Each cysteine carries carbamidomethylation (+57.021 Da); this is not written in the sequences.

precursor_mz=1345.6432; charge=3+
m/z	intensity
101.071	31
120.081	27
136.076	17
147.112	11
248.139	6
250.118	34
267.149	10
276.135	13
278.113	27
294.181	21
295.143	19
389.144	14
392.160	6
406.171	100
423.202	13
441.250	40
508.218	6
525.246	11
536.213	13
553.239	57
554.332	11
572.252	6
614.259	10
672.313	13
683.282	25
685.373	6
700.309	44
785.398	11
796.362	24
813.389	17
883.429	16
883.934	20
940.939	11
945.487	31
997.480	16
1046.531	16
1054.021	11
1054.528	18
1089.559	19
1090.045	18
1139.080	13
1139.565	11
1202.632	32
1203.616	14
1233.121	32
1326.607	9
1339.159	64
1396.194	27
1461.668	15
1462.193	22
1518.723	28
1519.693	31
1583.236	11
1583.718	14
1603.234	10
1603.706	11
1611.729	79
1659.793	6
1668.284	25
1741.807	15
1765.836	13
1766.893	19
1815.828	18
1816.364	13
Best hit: NYQFFIGENMNPDGMVALLDYREDGVTPYMIFFK (90%)
PTMs: none | Formula: C186H268N42O53S3 | Monoisotopic mass: 4033.8729 Da | Precursor mass error: +8.6 ppm | Matched intensity: 85% | Protein: Translationally-controlled tumor protein (TPT1, P13693) | Position in protein: 131-164 | Species: Homo sapiens | Measured neutral mass: 4033.908 Da | Order taken from the database: N1-Y2, P12-D13, G14-M15, Y21-D24, G25-V26, P28-Y29
Identified fragments:
m/z 101.071: imm. Q
m/z 120.081: imm. F
m/z 136.076: imm. Y
m/z 147.112: y1
m/z 248.139: int. QF-CO
m/z 250.118: a2
m/z 267.149: int. FF-CO
m/z 276.135: int. QF
m/z 278.113: b2
m/z 294.181: y2
m/z 295.143: int. FF
m/z 389.144: b3-NH3
m/z 392.160: int. PYM
m/z 406.171: b3
m/z 423.202: int. QFF
m/z 441.250: y3
m/z 525.246: a4
m/z 536.213: b4-NH3
m/z 553.239: b4
m/z 554.332: y4
m/z 672.313: a5
m/z 683.282: b5-NH3
m/z 685.373: y5
m/z 700.309: b5
m/z 785.398: a6
m/z 796.362: b6-NH3
m/z 813.389: b6
m/z 883.429: y14++
m/z 883.934: y14++ isotope
m/z 940.939: y15++
m/z 945.487: y7
m/z 997.480: y16++
m/z 1046.531: y8
m/z 1054.021: y17++
m/z 1054.528: y17++ isotope
m/z 1089.559: y18++
m/z 1139.080: y19++
m/z 1202.632: y10
m/z 1233.121: y21++
m/z 1339.159: y23++
m/z 1396.194: y24++
m/z 1461.668: y25++
m/z 1518.723: y26++
m/z 1583.236: y27++
m/z 1603.234: y28-NH3++
m/z 1611.729: y28++
m/z 1659.793: y29-NH3++
m/z 1668.284: y29++
m/z 1741.807: y30++
m/z 1765.836: y14

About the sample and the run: Sample organism: Homo sapiens. Sample conditions: strain: HCT116; material: cells; medium: SILAC RPMI 1640 with dialysed fetal bovine serum; method: triple SILAC, Q Exactive DDA Top12 proteome. Digestion protease: trypsin. The spectra were recorded with HCD fragmentation.